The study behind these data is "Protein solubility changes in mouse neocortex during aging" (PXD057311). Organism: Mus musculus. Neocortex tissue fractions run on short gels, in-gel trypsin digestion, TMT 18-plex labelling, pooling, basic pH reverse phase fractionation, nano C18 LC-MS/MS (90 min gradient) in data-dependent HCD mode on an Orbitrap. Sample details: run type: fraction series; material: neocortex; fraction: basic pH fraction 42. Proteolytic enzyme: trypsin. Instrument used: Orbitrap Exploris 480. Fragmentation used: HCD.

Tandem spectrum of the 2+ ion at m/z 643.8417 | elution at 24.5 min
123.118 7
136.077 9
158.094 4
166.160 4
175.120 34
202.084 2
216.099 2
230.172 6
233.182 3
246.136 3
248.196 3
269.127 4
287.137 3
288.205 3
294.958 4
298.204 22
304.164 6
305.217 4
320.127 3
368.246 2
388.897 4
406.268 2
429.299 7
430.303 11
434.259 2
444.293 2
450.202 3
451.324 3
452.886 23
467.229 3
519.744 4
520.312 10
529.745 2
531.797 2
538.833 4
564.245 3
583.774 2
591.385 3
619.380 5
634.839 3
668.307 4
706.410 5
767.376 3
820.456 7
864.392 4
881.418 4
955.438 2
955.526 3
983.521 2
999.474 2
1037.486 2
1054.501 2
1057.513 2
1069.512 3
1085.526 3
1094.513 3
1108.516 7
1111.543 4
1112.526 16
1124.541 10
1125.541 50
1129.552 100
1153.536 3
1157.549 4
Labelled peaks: 175.120 y1, 520.312 b2, 136.077 immonium Y, 820.456 b5, 304.164 y2, 619.380 b3, 706.410 b4, 668.307 y5, 158.094 y1-NH3, 881.418 y7, 864.392 y7-NH3, 305.217 cleaved tag, 450.202 y3-NH3, 467.229 y3, 591.385 a3, 767.376 y6, 634.839 precursor-H2O^2, 287.137 y2-NH3, 564.245 y4-NH3, 955.526 a6, 406.268 b1, 983.521 b6
Candidate sequences:
1) (tmtpro)-TNVSNYER 99%
Theoretical neutral mass: 1285.6587 Da; Error: +7.9 ppm; Intensity explained: 26%; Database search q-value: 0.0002; Protein: Retinol dehydrogenase 7 (Rdh7, O88451); Organism: Mus musculus; Order not fixed by the main ion series: none